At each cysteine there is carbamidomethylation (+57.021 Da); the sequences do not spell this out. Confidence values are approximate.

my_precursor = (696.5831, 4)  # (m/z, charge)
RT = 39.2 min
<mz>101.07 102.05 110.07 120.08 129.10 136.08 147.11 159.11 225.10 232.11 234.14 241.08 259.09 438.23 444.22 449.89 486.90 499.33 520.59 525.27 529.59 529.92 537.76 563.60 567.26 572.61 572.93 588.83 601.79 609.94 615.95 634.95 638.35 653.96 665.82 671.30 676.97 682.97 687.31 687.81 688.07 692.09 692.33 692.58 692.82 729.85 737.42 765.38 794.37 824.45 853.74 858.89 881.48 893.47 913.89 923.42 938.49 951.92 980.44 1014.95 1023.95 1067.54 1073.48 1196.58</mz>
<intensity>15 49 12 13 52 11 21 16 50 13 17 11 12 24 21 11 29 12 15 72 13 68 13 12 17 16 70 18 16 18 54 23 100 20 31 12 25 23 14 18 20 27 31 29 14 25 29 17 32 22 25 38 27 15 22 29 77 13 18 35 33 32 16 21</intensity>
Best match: SHGGRKQ[Deamidated]GQHQQQEEEGGSVLSGFSK
Confidence in the match: 50%
Other candidates: SHGGRKQGQ[Deamidated]HQQQEEEGGSVLSGFSK (confidence 40%)
The doubt is over which residue is modified.
Observed mass: 2782.303 Da
Peak identities (top candidate): 101.07 imm(Q) | 102.05 imm(E) | 110.07 imm(H) | 120.08 imm(F) | 129.10 y1-H2O | 147.11 y1 | 225.10 b2 | 234.14 y2 | 241.08 internal EE-H2O | 259.09 internal EE | 438.23 y4 | 444.22 b12+++ | 486.90 b13+++ | 525.27 y5 | 529.92 b14+++ | 537.76 b10++ | 572.93 b15+++ | 601.79 b11++ | 615.95 b16+++ | 634.95 b17+++ | 638.35 y6 | 653.96 b18+++ | 665.82 b12++ | 682.97 b19+++ | 692.09 prec-H2O++++ | 692.33 prec-NH3++++ | 692.58 prec-NH3++++ M+1 | 729.85 b13++ | 737.42 y7 | 794.37 b14++ | 824.45 y8 | 853.74 y24+++ | 858.89 b15++ | 881.48 y9 | 923.42 b16++ | 938.49 y10 | 951.92 b17++ | 980.44 b18++ | 1014.95 b19-H2O++ | 1023.95 b19++ | 1067.54 y11 | 1073.48 b20++ | 1196.58 y12

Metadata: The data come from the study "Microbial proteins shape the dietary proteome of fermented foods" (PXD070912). The sample: material: tempeh; extract: SDS lysate, S-Trap tryptic peptides. Enzyme: trypsin. The mass spectrometer used was Orbitrap Exploris 480, with HCD as the fragmentation method.